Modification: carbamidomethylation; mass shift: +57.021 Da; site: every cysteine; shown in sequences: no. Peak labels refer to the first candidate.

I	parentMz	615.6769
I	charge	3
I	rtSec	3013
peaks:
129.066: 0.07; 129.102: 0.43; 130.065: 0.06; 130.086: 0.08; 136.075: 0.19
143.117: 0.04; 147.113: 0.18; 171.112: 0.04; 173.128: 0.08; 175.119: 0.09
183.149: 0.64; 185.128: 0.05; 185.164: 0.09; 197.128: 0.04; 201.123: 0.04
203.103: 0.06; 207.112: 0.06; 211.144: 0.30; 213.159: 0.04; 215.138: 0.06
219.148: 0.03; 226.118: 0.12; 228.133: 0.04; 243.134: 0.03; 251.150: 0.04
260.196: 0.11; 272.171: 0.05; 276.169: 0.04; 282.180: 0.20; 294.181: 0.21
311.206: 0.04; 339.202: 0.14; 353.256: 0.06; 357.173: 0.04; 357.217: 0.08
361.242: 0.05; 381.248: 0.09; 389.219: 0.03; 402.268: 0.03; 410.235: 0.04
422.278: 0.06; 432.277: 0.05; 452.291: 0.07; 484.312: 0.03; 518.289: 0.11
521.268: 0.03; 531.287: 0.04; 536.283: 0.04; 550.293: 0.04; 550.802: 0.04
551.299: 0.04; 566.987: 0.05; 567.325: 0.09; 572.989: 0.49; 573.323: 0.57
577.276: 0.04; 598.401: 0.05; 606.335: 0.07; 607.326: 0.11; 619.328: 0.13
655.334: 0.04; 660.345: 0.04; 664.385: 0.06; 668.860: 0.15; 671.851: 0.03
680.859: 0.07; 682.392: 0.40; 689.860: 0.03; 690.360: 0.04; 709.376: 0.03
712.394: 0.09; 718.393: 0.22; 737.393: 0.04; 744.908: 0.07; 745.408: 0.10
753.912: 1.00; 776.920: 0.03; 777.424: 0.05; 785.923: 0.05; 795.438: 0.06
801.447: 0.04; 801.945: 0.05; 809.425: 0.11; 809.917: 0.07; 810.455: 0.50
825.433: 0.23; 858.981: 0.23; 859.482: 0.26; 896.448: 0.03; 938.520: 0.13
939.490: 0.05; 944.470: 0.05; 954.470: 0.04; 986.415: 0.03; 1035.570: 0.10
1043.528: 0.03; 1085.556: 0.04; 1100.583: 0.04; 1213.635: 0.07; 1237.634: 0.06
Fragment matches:
mz,ion
129.07,b2
129.10,y1-H2O
130.09,y1-NH3
136.08,immonium Y
143.12,internal-AV-CO
147.11,y1
171.11,internal-AV
183.15,internal-PL-CO
185.13,internal-LA
211.14,internal-PL
226.12,b3
276.17,y2-H2O
282.18,internal-APL
294.18,y2
311.21,a4
339.20,b4
381.25,internal-PLAV
389.22,internal-PYK
410.24,b5
422.28,y3
536.28,internal-PYKF
550.80,y8++
551.30,y8++ iso1
567.33,y4-H2O
572.99,y14+++
573.32,y14+++ iso1
619.33,y9++
660.35,y10-NH3++
668.86,y10++
682.39,y5
718.39,y11++
744.91,y12-H2O++
745.41,y12-H2O++ iso1
753.91,y12++
801.45,y13-H2O++
801.95,y13-NH3++
810.46,y13++
858.98,y14++
859.48,y14++ iso1
1100.58,y8
Best match: GAPLAVVHFRDPYKFK
Probability correct: 99%
Formula: C89H133N23O20
Theoretical neutral mass: 1844.0097 Da
Mass error: -0.5 ppm
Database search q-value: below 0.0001
Protein: Large ribosomal subunit protein uL2 (100118050, K7IWL3)
Residues: 55-70
Species: Nasonia vitripennis
Residues the ladder does not order: G1-A2, F9-D11, P12-Y13

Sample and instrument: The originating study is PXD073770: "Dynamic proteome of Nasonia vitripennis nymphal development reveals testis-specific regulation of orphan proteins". Sample origin: Nasonia vitripennis. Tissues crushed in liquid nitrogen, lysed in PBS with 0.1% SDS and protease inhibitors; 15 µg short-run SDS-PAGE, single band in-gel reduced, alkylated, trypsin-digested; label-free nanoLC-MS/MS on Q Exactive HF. Protease used: trypsin. MS used: Q Exactive HF.